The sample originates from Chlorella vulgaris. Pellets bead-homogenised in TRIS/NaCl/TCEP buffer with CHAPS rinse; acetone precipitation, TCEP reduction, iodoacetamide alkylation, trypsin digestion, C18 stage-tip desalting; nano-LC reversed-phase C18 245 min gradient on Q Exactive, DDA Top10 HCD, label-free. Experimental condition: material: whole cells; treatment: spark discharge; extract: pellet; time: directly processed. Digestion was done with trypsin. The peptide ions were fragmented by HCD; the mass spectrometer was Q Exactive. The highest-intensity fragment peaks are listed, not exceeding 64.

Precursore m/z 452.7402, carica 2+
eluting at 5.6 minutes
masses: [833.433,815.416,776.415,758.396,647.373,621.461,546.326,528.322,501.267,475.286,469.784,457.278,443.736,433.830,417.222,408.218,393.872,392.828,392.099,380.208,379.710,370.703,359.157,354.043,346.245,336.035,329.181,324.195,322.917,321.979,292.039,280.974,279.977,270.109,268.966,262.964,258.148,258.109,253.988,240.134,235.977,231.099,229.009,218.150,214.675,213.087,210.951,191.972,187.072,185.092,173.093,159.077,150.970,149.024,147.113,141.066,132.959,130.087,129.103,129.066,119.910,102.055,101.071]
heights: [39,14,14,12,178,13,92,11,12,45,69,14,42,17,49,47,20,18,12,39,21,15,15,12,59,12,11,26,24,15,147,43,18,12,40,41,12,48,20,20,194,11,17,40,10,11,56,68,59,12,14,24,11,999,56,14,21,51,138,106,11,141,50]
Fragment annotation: 147.11: y1 +K; 218.15: y2 +A; 346.25: y3 +K; 475.29: y4 +E; 546.33: y5 +A; 647.37: y6 +T; 776.42: y7 +E; 833.43: y8 +G; 417.22: y8++; 129.07: b2 +AG; 258.11: b3 +E; 359.16: b4 +T; 129.10: y1-H2O; 130.09: y1-NH3; 457.28: y4-H2O; 379.71: y7-H2O++; 408.22: y8-H2O++; 101.07: a2; 443.74: precursor-H2O++; 329.18: int AEK; 102.06: imm. E
Match: AGETAEKAK
Posterior probability: 99%
Next best: none
PTMs: none; Calculated mass: 903.4662 Da; Share of listed intensity explained: 36%; Bonds covered: 8 of 8; Precursor neutral mass: 903.466 Da; Order not shown by the fragments: none